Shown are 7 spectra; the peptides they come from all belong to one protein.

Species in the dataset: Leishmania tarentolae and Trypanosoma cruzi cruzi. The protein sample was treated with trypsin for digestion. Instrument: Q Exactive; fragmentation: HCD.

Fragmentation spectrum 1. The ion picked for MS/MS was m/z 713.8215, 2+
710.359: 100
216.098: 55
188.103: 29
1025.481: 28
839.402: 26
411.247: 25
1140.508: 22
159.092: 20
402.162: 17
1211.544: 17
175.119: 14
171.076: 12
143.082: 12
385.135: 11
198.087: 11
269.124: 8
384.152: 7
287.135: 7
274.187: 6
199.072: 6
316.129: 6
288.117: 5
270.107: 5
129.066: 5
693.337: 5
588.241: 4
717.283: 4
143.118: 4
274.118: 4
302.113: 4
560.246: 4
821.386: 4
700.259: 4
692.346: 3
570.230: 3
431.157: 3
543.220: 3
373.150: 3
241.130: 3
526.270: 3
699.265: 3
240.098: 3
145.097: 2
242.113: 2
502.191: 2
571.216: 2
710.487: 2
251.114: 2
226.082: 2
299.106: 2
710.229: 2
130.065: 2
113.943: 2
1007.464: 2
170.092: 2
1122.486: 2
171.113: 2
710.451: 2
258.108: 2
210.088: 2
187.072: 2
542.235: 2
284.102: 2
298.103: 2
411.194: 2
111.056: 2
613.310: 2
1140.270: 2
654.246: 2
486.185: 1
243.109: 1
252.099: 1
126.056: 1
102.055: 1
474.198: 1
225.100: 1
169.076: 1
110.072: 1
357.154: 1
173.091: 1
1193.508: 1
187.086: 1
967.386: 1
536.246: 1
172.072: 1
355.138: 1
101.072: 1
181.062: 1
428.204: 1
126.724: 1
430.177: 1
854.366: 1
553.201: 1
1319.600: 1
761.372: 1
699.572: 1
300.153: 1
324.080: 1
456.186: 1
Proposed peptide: NTADWEPSDHVR (confident, 99%)
Identified fragments: 710.359 = y(6), 216.098 = b(2), 188.103 = a(2), 1025.481 = y(8), 839.402 = y(7), 411.247 = y(3), 1140.508 = y(9), 159.092 = immonium W, 402.162 = b(4), 1211.544 = y(10), 175.119 = y(1), 385.135 = b(4)-NH3, 198.087 = b(2)-H2O, 269.124 = b(3)-H2O, 384.152 = b(4)-H2O, 287.135 = b(3), 274.187 = y(2), 199.072 = b(2)-NH3, 316.129 = internal WE, 288.117 = internal TAD, 270.107 = b(3)-NH3, 693.337 = y(6)-NH3, 588.241 = b(5), 717.283 = b(6), 274.118 = internal DW-CO, 302.113 = internal DW, 560.246 = a(5), 821.386 = y(7)-H2O, 700.259 = b(6)-NH3, 692.346 = y(6)-H2O, 570.230 = b(5)-H2O, 431.157 = internal DWE, 373.150 = internal ADW, 526.270 = y(4), 145.097 = internal TA-CO, 502.191 = internal ADWE, 571.216 = b(5)-NH3, 1007.464 = y(8)-H2O, 187.072 = internal AD, 613.310 = y(5), 102.055 = immonium E, 474.198 = internal TADW, 110.072 = immonium H, 173.091 = internal TA, 536.246 = internal PSDHV

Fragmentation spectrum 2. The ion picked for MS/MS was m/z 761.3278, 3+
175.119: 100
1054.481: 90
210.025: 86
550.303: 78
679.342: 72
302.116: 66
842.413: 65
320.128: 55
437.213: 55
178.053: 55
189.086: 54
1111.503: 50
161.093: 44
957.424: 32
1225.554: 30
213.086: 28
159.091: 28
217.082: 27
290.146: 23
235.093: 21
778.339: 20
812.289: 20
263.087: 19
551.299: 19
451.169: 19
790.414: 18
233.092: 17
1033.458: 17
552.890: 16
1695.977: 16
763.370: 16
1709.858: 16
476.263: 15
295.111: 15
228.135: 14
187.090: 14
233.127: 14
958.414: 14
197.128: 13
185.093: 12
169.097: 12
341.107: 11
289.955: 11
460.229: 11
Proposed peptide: TSMMYSELNNGPDYELFDR (confident, 99%)
Identified fragments: 175.119 = y(1), 1054.481 = y(8), 550.303 = y(4), 679.342 = y(5), 302.116 = b(3)-H2O, 842.413 = y(6), 320.128 = b(3), 437.213 = y(3), 189.086 = b(2), 1111.503 = y(9), 161.093 = a(2), 957.424 = y(7), 1225.554 = y(10), 213.086 = internal PD, 217.082 = internal SE, 290.146 = y(2), 235.093 = internal MM-CO, 812.289 = b(7)-H2O, 263.087 = internal MM, 451.169 = b(4), 295.111 = internal MY, 228.135 = internal LN, 185.093 = internal PD-CO

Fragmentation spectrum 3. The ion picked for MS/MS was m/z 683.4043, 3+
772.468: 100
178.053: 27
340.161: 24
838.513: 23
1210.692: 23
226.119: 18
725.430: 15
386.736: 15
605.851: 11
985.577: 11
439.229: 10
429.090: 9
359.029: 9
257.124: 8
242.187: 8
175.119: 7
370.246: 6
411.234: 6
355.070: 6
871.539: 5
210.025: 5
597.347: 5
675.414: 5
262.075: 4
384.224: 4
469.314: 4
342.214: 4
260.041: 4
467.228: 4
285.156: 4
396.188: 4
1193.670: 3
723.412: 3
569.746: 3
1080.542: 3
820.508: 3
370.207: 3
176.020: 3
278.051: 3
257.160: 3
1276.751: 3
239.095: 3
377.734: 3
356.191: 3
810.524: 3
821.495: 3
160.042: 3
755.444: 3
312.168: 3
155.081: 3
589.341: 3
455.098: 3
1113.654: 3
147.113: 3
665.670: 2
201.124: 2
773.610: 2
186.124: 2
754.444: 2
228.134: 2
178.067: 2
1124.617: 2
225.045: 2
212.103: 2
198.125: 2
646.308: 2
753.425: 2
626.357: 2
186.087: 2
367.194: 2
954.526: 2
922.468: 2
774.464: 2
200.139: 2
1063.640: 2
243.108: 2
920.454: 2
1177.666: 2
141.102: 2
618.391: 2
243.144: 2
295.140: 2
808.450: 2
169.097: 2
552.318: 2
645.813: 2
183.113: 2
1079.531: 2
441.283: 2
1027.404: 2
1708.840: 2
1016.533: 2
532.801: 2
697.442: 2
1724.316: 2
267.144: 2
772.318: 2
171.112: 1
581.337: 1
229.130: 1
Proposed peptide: IKQVGAGAIPQNVPGTTKLR (confident, 99%)
Identified fragments: 772.468 = y(7), 340.161 = internal PQN, 838.513 = b(9), 1210.692 = y(11), 226.119 = internal PQ, 725.430 = b(8), 386.736 = y(7)++, 605.851 = y(11)++, 985.577 = y(9), 439.229 = internal PQNV, 257.124 = internal GAGA, 242.187 = b(2), 175.119 = y(1), 370.246 = b(3), 871.539 = y(8), 675.414 = y(6), 469.314 = b(4), 285.156 = internal QVG, 1193.670 = y(11)-NH3, 820.508 = b(9)-H2O, 257.160 = internal KQ, 1276.751 = b(13), 377.734 = y(7)-H2O++, 356.191 = internal QVGA, 810.524 = a(9), 821.495 = b(9)-NH3, 755.444 = y(7)-NH3, 155.081 = internal PG, 589.341 = b(12)++, 1113.654 = y(10), 228.134 = internal QV, 198.125 = internal PQ-CO, 753.425 = y(15)-NH3++, 186.087 = internal GAG, 200.139 = y(3)-NH3++, 1063.640 = b(11), 243.108 = internal QN, 1177.666 = b(12), 618.391 = y(5), 808.450 = b(17)-NH3++

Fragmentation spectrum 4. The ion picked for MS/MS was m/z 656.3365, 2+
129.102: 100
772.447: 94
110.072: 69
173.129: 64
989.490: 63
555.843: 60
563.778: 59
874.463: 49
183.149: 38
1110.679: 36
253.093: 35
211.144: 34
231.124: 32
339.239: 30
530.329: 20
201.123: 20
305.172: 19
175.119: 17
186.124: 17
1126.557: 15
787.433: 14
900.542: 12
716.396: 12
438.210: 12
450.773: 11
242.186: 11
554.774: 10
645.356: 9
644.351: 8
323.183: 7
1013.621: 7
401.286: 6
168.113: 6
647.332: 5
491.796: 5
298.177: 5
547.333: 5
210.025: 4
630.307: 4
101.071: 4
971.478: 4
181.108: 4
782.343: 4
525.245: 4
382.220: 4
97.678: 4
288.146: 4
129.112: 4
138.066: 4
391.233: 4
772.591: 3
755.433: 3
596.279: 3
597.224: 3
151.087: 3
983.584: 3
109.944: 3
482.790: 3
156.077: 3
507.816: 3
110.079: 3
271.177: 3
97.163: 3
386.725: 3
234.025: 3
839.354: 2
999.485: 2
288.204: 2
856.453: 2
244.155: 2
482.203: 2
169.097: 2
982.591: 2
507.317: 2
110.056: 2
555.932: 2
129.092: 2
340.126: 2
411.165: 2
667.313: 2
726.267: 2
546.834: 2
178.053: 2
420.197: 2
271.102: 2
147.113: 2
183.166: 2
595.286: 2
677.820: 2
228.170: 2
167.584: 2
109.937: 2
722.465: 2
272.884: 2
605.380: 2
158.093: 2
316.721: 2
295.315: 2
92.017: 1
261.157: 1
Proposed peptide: GKHDSAADELLR (confident, 99%)
Identified fragments: 110.072 = immonium H, 989.490 = y(9), 563.778 = y(10)++, 874.463 = y(8), 530.329 = y(4), 305.172 = b(3)-H2O, 175.119 = y(1), 186.124 = b(2), 1126.557 = y(10), 787.433 = y(7), 716.396 = y(6), 438.210 = b(4), 554.774 = y(10)-H2O++, 645.356 = y(5), 323.183 = b(3), 401.286 = y(3), 168.113 = b(2)-H2O, 647.332 = prec-H2O++, 971.478 = y(9)-H2O, 782.343 = b(8), 525.245 = b(5), 129.112 = immonium R, 596.279 = b(6), 271.177 = y(2)-NH3, 288.204 = y(2), 856.453 = y(8)-H2O, 169.097 = b(2)-NH3, 340.126 = internal HDS, 411.165 = internal HDSA, 667.313 = b(7), 420.197 = b(4)-H2O, 158.093 = y(1)-NH3
Probable co-eluting peptide: TVPLKPQRPFK (2+, m/z 655.90): 147.113 = y(1), 201.123 = b(2), 298.177 = b(3), 391.233 = y(3), 547.333 = y(4), 772.447 = y(6), 900.542 = y(7), 1013.621 = y(8), 1110.679 = y(9)

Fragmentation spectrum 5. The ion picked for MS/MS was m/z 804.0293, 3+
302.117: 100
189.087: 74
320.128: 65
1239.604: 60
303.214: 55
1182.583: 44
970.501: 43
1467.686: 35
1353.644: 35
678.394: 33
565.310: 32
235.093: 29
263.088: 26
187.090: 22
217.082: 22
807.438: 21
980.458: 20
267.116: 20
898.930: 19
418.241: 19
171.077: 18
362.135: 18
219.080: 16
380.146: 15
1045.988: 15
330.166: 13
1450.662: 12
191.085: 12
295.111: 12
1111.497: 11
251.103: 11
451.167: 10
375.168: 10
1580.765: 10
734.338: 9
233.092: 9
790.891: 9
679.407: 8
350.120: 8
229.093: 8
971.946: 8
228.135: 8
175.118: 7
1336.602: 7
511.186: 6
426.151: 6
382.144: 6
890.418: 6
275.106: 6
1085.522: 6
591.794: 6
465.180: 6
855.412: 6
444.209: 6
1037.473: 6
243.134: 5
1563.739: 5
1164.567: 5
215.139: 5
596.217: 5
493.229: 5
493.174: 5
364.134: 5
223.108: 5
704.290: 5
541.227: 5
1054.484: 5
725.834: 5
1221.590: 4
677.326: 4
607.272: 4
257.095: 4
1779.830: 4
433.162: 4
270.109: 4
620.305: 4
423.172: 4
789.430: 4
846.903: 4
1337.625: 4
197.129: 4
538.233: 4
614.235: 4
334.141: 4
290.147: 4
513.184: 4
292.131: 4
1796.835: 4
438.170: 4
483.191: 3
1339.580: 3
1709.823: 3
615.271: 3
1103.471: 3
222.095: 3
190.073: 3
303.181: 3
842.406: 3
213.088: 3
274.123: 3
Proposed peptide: TSMMYSELNNGPDYELFDRK (confident, 99%)
Identified fragments: 302.117 = b(3)-H2O, 189.087 = b(2), 320.128 = b(3), 1239.604 = y(10), 303.214 = y(2), 1182.583 = y(9), 970.501 = y(7), 1467.686 = y(12), 1353.644 = y(11), 678.394 = y(5), 565.310 = y(4), 235.093 = internal MM-CO, 263.088 = internal MM, 217.082 = internal SE, 807.438 = y(6), 980.458 = y(16)++, 267.116 = internal MY-CO, 898.930 = y(15)++, 418.241 = y(3), 171.077 = b(2)-H2O, 362.135 = internal YSE-H2O, 219.080 = internal SM, 380.146 = internal YSE, 1045.988 = y(17)++, 330.166 = internal SEL, 1450.662 = y(12)-NH3, 191.085 = internal SM-CO, 295.111 = internal MY, 1111.497 = y(18)++, 251.103 = internal YS, 451.167 = b(4), 1580.765 = y(13), 233.092 = internal YS-H2O, 790.891 = y(13)++, 350.120 = internal SMM, 229.093 = internal NN, 971.946 = y(16)-NH3++, 228.135 = internal LN, 511.186 = internal MYSE, 426.151 = internal MMY, 382.144 = internal MYS, 890.418 = y(15)-NH3++, 1085.522 = y(8), 591.794 = y(9)++, 855.412 = y(14)++, 444.209 = internal SELN, 1037.473 = y(17)-NH3++, 243.134 = internal EL, 1563.739 = y(13)-NH3, 1164.567 = y(9)-H2O, 215.139 = internal EL-CO, 596.217 = b(5)-H2O, 493.229 = internal YSEL, 364.134 = internal MYS-H2O, 223.108 = internal YS-CO, 725.834 = y(12)-NH3++, 1221.590 = y(10)-H2O, 677.326 = y(11)++, 1779.830 = y(15)-NH3, 433.162 = b(4)-H2O, 270.109 = internal GPD, 620.305 = y(10)++, 423.172 = a(4), 789.430 = y(6)-H2O, 846.903 = y(14)-NH3++, 614.235 = b(5), 513.184 = internal SMMY, 292.131 = a(3), 1796.835 = y(15), 1709.823 = y(14), 213.088 = internal PD

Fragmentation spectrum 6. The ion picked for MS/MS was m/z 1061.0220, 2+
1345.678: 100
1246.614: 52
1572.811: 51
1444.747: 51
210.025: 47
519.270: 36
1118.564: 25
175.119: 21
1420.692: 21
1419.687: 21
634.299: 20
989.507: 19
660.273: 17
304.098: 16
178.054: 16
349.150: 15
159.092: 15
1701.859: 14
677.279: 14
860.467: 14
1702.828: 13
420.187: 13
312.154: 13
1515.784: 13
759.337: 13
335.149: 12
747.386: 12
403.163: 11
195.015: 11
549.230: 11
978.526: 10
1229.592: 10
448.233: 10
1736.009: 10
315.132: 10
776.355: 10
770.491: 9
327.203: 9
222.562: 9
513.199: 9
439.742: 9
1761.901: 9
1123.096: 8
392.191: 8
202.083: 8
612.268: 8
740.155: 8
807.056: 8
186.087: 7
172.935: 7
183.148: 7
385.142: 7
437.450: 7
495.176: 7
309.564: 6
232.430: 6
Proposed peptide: FSNAEGAVVQEELLDALC(+57.02)R (confident, 99%)
Identified fragments: 1345.678 = y(11), 1246.614 = y(10), 1572.811 = y(14), 1444.747 = y(12), 519.270 = y(4), 175.119 = y(1), 634.299 = y(5), 989.507 = y(8), 349.150 = b(3), 1701.859 = y(15), 860.467 = y(7), 420.187 = b(4), 1515.784 = y(13), 759.337 = b(8)-NH3, 335.149 = y(2), 747.386 = y(6), 403.163 = b(4)-NH3, 549.230 = b(5), 1229.592 = y(10)-NH3, 448.233 = y(3), 315.132 = internal NAE, 776.355 = b(8), 327.203 = internal VVQ, 392.191 = a(4), 202.083 = internal SN, 186.087 = internal NA

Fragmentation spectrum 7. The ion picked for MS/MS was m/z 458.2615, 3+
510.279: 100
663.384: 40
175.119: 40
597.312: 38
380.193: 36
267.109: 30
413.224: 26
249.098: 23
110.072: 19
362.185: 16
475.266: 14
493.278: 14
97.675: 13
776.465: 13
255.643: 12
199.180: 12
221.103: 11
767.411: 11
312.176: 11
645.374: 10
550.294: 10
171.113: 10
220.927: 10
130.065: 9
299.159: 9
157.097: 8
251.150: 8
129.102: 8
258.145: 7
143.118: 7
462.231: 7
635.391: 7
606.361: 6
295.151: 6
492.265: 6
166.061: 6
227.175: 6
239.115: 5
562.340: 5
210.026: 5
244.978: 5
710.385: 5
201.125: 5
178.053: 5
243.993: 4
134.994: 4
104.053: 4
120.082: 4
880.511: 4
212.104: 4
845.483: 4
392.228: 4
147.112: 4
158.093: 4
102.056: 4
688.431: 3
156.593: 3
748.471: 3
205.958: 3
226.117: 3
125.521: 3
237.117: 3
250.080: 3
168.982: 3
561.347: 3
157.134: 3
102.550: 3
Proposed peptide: EHLLLGLSPTHR (confident, 99%)
Identified fragments: 510.279 = y(4), 663.384 = b(6), 175.119 = y(1), 597.312 = y(5), 380.193 = b(3), 267.109 = b(2), 413.224 = y(3), 249.098 = b(2)-H2O, 110.072 = immonium H, 362.185 = b(3)-H2O, 475.266 = b(4)-H2O, 493.278 = b(4), 776.465 = b(7), 255.643 = y(4)++, 199.180 = internal LL-CO, 767.411 = y(7), 312.176 = y(2), 645.374 = b(6)-H2O, 171.113 = internal LG, 299.159 = y(5)++, 251.150 = internal HL, 258.145 = internal GLS, 143.118 = internal LG-CO, 635.391 = a(6), 606.361 = b(5), 295.151 = y(2)-NH3, 492.265 = y(4)-H2O, 227.175 = internal LL, 239.115 = a(2), 201.125 = internal LS, 845.483 = b(8)-H2O, 158.093 = y(1)-NH3, 102.056 = a(1), 156.593 = y(2)++, 748.471 = a(7)

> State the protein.
Uncharacterized protein (LtaPh_3549900, A0A640KU21, Leishmania tarentolae).

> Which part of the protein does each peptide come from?
IKQVGAGAIPQNVPGTTKLR (51-70), TSMMYSELNNGPDYELFDR (171-189), TSMMYSELNNGPDYELFDRK (171-190), GKHDSAADELLR (398-409), FSNAEGAVVQEELLDALCR (410-428), NTADWEPSDHVR (770-781), EHLLLGLSPTHR (811-822).

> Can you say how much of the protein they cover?
Residue count: 95 covered of 1020 total (9%).